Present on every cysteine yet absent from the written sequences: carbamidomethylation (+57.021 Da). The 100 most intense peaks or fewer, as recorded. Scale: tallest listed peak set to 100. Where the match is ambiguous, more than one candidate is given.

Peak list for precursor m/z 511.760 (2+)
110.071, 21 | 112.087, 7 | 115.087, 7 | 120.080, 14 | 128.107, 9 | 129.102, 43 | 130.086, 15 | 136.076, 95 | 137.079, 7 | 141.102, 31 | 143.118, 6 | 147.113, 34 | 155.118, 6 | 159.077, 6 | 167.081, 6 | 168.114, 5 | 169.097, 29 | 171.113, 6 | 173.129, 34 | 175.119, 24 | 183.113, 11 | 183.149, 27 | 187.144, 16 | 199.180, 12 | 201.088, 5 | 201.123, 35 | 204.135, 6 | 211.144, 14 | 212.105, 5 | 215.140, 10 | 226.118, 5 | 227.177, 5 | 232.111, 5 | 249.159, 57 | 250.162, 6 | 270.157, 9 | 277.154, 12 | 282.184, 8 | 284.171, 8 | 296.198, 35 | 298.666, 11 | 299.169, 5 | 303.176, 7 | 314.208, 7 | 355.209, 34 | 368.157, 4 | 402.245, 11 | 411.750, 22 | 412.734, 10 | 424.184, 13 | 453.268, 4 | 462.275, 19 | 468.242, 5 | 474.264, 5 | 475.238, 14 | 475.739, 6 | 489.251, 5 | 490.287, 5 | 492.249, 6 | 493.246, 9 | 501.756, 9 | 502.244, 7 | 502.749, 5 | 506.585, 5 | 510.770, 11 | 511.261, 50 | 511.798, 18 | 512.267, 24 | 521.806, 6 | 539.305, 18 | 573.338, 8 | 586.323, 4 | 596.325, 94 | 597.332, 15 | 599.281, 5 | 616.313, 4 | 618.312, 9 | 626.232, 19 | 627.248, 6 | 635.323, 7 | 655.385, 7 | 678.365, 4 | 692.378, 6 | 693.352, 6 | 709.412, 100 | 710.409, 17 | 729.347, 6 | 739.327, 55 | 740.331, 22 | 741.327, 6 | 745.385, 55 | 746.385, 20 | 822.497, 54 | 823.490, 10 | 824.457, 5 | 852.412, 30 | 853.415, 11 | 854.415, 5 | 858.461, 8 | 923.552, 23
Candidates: {"LYQALDDGK": "99%"}
Elemental formula: C45H71N11O16; Calculated monoisotopic mass: 1021.5080 Da; Intensity explained: 17%; Bonds covered: 4 of 8; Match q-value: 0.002; Protein: Nesprin-1 (Syne1, Q6ZWR6); Taxon: Mus musculus; Order not fixed by the main ion series: L1-Y2, A4-D7
Explained peaks:
136.076 Y immonium
249.159 a2
129.102 y1-H2O
147.113 y1
130.086 y1-NH3
277.154 b2
618.312 y6
137.079 Y immonium isotope
250.162 a2 isotope
729.347 y7-NH3
204.135 y2

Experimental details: The study covers Homo sapiens and Mus musculus. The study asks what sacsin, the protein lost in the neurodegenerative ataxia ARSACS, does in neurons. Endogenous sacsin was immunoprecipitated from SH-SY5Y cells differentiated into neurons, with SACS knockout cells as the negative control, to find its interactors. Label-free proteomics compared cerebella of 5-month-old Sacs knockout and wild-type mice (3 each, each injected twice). Sample details: strain: C57BL/6; material: cerebellum; genotype: wild type; extract: whole tissue lysate (8 M urea); method: Orbitrap Exploris 480. Digest: trypsin. Fragmentation was done with HCD.